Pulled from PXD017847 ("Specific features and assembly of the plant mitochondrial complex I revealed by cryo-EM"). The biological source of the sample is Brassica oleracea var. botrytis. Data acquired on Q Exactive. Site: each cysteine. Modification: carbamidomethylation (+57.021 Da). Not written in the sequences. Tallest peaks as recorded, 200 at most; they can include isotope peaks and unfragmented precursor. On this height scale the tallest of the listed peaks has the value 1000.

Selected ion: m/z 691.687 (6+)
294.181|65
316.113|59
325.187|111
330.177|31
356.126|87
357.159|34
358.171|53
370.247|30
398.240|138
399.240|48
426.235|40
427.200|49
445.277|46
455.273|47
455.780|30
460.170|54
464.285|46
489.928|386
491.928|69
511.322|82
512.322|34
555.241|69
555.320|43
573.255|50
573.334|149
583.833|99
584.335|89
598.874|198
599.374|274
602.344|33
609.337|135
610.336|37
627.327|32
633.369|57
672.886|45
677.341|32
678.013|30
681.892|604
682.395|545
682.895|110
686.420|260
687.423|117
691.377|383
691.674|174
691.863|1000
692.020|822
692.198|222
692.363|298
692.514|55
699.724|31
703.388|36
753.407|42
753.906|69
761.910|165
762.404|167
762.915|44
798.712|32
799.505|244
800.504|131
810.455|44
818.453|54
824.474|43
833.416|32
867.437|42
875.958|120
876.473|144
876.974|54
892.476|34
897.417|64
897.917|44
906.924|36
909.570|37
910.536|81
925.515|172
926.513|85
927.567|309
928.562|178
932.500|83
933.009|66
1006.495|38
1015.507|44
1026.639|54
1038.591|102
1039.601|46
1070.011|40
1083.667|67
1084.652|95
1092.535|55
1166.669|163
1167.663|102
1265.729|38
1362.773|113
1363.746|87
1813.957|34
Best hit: not identified
Precursor neutral mass: 4144.078 Da